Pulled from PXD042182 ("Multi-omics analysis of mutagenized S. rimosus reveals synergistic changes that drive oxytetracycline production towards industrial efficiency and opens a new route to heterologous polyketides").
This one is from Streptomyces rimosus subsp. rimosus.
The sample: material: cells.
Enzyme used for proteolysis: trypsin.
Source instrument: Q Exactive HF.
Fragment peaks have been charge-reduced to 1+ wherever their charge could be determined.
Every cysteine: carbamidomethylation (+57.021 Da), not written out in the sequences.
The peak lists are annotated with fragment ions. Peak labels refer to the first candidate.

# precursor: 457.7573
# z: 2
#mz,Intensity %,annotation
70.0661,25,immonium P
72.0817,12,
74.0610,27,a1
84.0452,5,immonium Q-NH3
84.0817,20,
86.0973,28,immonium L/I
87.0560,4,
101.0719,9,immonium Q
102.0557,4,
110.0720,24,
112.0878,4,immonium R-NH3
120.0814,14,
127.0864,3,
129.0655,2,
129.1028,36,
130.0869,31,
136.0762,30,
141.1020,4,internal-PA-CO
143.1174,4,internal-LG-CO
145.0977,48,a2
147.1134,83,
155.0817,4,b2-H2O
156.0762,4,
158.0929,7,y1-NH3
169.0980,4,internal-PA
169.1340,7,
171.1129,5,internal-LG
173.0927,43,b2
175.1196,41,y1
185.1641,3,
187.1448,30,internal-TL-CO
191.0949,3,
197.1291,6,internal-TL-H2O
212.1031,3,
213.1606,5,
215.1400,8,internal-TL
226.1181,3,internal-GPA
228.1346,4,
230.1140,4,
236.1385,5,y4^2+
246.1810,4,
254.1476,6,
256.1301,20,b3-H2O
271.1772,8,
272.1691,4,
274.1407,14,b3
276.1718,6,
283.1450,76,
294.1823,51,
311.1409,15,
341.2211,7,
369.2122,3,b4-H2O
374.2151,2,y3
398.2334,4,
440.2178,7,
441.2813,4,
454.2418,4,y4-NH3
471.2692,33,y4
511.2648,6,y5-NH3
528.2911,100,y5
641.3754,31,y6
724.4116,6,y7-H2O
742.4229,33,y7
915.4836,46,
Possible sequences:
- TATLGPAQR | almost certain, 99%
PTMs: none; Intensity explained: 51%; Cleavages seen: 6 of 8; Protein's organism: Streptomyces rimosus; Neutral mass: 913.500 Da; Residues whose order the peaks leave open: T1-A2, A7-Q8